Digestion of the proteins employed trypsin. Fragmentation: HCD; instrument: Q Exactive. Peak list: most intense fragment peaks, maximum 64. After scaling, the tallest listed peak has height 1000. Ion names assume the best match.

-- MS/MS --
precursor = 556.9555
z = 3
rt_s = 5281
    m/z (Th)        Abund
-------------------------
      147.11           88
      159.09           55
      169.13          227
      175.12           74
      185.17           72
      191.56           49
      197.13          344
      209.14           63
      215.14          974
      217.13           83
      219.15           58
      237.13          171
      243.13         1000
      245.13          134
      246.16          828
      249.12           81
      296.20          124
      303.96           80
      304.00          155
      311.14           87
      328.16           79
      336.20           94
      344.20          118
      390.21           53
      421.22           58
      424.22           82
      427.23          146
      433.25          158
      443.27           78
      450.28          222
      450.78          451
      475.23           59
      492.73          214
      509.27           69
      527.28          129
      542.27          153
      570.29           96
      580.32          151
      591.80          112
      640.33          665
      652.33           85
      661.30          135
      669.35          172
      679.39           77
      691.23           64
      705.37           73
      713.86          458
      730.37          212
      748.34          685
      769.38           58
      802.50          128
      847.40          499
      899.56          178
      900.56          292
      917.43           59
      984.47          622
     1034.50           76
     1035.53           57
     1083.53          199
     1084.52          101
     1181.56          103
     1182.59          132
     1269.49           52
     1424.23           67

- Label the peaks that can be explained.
  b2 = 243.13, a2 = 215.14, y2 = 246.16, y6 = 748.34, y11^2 = 640.33, y8 = 984.47, y7 = 847.40, y12^2 = 713.86, internal-PV = 197.13, internal-PV-CO = 169.13, y8^2 = 492.73, y9 = 1083.53, internal-VH = 237.13, internal-PVVH = 433.25, y9^2 = 542.27, y5 = 661.30, internal-FP = 245.13, y10 = 1182.59, internal-PVV = 296.20, internal-FPV = 344.20, y10^2 = 591.80, internal-VVH = 336.20, internal-FP-CO = 217.13, internal-FPVV = 443.27, y1 = 175.12, internal-VH-CO = 209.14, y4 = 475.23, y13-H2O^2 = 769.38, W immonium = 159.09, b3 = 390.21

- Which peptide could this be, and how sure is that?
    LEFPVVHVSWNDAR, 99%
Likely also present: QAQIEVVPSASALIIK [z=3] - y1 = 147.11, b3 = 328.16, b5 = 570.29, b6 = 669.35, y8 = 802.50, y9 = 899.56